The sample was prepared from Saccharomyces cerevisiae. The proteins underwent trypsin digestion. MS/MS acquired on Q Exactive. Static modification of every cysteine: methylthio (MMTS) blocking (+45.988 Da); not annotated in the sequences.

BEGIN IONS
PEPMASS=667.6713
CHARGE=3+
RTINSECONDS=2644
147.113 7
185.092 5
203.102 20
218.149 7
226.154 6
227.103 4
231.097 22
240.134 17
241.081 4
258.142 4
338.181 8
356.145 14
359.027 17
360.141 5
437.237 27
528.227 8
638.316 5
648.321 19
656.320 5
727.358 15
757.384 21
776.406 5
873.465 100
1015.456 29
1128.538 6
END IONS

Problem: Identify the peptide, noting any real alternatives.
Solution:
#1 TEEKPEETAIPKEEATAK [secure]

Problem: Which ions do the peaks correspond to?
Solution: 147.113 y1; 203.102 a2; 218.149 y2; 226.154 int KP; 227.103 int PE; 231.097 b2; 240.134 int EK-H2O; 258.142 int EK; 356.145 int PEE; 360.141 b3; 437.237 y8++; 528.227 int PEETA; 648.321 y6; 656.320 int PKEEAT; 757.384 y14++; 776.406 y7; 873.465 y8; 1015.456 b9; 1128.538 b10

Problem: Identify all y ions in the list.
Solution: y1, y2, y6, y7, y8 and y14.

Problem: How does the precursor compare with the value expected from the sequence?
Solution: The error is -1.5 ppm, given a calculated m/z of 667.6723.

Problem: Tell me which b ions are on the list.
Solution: b2, b3, b9 and b10.

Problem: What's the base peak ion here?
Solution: That's y8 at m/z 873.465, in other words the last 8 residues (PKEEATAK), charge 1+.